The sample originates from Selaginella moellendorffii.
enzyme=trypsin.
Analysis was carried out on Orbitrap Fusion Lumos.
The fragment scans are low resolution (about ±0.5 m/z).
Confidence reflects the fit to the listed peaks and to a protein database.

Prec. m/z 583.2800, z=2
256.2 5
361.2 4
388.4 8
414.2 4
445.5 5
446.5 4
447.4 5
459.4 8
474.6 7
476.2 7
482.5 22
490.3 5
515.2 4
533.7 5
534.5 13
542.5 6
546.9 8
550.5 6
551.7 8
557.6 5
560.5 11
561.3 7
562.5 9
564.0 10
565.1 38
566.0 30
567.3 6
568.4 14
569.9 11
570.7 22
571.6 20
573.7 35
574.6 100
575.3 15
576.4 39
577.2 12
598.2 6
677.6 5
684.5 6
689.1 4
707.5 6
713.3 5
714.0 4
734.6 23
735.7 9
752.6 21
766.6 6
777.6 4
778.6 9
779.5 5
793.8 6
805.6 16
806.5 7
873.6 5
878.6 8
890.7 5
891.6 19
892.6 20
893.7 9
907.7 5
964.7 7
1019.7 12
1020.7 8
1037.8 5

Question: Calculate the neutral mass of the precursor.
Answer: From (m/z − 1.00728) × 2 we get 1164.545 Da.

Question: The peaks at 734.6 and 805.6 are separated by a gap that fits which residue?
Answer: Delta = 71.0; match: alanine (A) (residue mass 71.0).

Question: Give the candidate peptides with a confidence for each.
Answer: {"DSASAM[Oxidation]QALQK": "almost certain, 99%"}

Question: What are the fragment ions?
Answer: p-H2O²⁺ = 574.6, y6 = 734.6, y9²⁺ = 482.5, y8 = 892.6, b9 = 891.6, y7 = 805.6, b10 = 1019.7, y8 M+1 = 893.7, b8 = 778.6, y6 M+1 = 735.7, b10 M+1 = 1020.7, y3 = 388.4, y4 = 459.4, y7 M+1 = 806.5, b7 = 707.5, b3-H2O = 256.2, b8 M+1 = 779.5, b9-H2O = 873.6

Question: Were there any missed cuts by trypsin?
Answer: None present.